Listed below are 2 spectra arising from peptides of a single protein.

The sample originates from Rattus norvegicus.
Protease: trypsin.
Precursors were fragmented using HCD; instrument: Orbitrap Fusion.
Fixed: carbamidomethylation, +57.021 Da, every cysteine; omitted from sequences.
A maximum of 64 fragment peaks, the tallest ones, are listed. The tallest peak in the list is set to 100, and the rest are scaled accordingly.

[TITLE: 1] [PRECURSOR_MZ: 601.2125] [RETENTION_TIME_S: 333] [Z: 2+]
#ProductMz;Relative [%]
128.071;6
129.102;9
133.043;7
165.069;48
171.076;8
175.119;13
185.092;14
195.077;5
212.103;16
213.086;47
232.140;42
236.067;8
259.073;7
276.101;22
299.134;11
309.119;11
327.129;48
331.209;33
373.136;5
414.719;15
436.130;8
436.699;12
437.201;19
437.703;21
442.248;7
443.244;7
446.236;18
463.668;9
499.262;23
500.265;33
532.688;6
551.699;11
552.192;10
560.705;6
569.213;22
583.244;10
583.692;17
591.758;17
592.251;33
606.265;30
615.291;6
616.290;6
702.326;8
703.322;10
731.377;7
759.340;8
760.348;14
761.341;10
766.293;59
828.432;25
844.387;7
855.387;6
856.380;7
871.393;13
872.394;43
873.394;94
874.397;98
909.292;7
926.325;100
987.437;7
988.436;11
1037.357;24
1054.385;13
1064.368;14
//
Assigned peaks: 175.119 -> y1 +R | 232.140 -> y2 +G | 331.209 -> y3 +V | 446.236 -> y4 +D | 606.265 -> y5 +C | 766.293 -> y6 +C | 926.325 -> y7 +C | 463.668 -> y7^2 | 1054.385 -> y8 +Q | 276.101 -> b2 +M(+15.99)Q | 436.130 -> b3 +C | 909.292 -> y7-NH3 | 1037.357 -> y8-NH3 | 212.103 -> b2-CH4SO | 259.073 -> b2-NH3 | 569.213 -> prec-CH4SO^2 | 133.043 -> Imm-C(cam)
Proposed peptide: M(+15.99)QCCCDVGR [very strong]

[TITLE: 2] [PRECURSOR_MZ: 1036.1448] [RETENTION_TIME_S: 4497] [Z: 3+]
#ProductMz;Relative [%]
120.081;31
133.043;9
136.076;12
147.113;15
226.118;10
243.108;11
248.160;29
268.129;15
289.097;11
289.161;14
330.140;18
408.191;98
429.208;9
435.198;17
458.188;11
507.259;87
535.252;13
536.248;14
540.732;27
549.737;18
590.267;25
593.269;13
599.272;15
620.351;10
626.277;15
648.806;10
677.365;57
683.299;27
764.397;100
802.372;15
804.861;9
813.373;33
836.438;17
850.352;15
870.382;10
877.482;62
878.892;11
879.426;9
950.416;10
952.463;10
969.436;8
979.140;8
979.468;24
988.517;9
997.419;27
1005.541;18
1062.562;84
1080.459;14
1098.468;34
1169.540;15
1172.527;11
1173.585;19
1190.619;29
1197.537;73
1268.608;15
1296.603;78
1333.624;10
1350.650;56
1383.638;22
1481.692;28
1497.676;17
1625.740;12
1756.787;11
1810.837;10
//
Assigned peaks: 147.113 -> y1 +K | 248.160 -> y2 +T | 408.191 -> y3 +C | 507.259 -> y4 +V | 677.365 -> y6 +GI | 764.397 -> y7 +S | 877.482 -> y8 +L | 1005.541 -> y9 +Q | 1062.562 -> y10 +G | 1190.619 -> y11 +Q | 1350.650 -> y12 +C | 1481.692 -> y13 +M | 1810.837 -> y16 +SNQ | 435.198 -> b3 +DYR | 536.248 -> b4 +T | 593.269 -> b5 +G | 850.352 -> b7 +PC | 997.419 -> b8 +F | 1098.468 -> b9 +T | 549.737 -> b9^2 | 1197.537 -> b10 +V | 599.272 -> b10^2 | 1296.603 -> b11 +V | 648.806 -> b11^2 | 1383.638 -> b12 +S | 1497.676 -> b13 +N | 1625.740 -> b14 +Q | 813.373 -> b14^2 | 1756.787 -> b15 +M | 878.892 -> b15^2 | 988.517 -> y9-NH3 | 1173.585 -> y11-NH3 | 1333.624 -> y12-NH3 | 1080.459 -> b9-H2O | 540.732 -> b9-H2O^2 | 590.267 -> b10-H2O^2 | 804.861 -> b14-NH3^2 | 870.382 -> b15-NH3^2 | 1169.540 -> a10 | 1268.608 -> a11 | 243.108 -> NQ internal | 289.097 -> CQ internal | 330.140 -> SNQ internal | 429.208 -> VSNQ internal | 120.081 -> Imm-F | 133.043 -> Imm-C(cam) | 136.076 -> Imm-Y
Proposed peptide: DYRTGPCFTVVSNQMCQGQLSGIVCTK [very strong]

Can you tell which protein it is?
Fibrillin-1 (Fbn1, A6HPX0).